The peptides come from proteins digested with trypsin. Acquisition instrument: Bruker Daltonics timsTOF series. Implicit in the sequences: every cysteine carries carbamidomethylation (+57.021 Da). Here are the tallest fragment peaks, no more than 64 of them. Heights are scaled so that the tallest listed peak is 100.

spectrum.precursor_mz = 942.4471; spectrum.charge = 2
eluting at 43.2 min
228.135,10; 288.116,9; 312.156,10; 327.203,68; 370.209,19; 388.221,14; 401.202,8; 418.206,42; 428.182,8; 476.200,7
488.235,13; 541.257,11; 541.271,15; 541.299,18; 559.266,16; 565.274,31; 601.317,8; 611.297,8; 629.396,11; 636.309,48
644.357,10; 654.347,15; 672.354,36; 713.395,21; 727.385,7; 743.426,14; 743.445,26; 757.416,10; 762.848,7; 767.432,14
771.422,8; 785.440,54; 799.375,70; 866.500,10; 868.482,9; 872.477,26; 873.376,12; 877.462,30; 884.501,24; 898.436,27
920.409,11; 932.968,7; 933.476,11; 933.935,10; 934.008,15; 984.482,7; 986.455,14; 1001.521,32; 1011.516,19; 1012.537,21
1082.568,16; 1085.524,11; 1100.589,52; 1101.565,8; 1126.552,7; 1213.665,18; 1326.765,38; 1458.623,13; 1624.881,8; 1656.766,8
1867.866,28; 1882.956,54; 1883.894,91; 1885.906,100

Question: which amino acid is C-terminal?
Arginine (R).

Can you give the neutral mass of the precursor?
1882.880 Da = 2 × (m/z − 1.00728).

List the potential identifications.
LNVVDCGDLVYAFGDAR
Confidence: 0.99

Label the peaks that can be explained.
b2: 228.14
b3: 327.20
y4: 418.21
b5: 541.30
y5: 565.27
y6: 636.31
y7: 799.38
b8: 873.38
y8: 898.44
precursor-NH3^2: 933.94
b9: 986.46
y9: 1011.52
b10: 1085.52
y10: 1126.55
y13: 1458.62
y15: 1656.77
precursor: 1883.89

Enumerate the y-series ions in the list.
y4, y5, y6, y7, y8, y9, y10, y13 and y15.

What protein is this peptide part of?
Agmatinase (speB, P60652, Escherichia coli), residues 83 to 99.

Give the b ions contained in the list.
b2, b3, b5, b8, b9 and b10.